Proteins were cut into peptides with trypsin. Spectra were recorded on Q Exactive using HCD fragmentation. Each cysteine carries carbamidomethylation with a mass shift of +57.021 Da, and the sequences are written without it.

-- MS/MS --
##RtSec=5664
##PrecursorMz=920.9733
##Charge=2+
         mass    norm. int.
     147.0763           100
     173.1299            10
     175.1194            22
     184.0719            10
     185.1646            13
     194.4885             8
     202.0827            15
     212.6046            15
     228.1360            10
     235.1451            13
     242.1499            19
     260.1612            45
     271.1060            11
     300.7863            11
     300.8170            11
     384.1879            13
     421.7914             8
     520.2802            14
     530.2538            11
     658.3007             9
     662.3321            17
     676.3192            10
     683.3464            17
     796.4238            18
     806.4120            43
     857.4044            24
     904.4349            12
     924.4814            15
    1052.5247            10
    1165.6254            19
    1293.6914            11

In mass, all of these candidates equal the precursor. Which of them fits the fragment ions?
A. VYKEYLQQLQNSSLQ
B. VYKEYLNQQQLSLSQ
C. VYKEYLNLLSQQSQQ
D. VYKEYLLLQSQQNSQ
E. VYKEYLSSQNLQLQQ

Result: A, VYKEYLQQLQNSSLQ. Matched b and y ions stand at 10 for A, 4 for B, 4 for C, 4 for D and 4 for E.

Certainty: 99%
Explained peaks: y1 = 147.0763 | internal NS-H2O = 184.0719 | internal NS = 202.0827 | a2 = 235.1451 | y2-H2O = 242.1499 | y2 = 260.1612 | b4 = 520.2802 | y5-H2O = 530.2538 | y6 = 676.3192 | b5 = 683.3464 | b6 = 796.4238 | b7 = 924.4814 | b8 = 1052.5247 | b9 = 1165.6254 | b10 = 1293.6914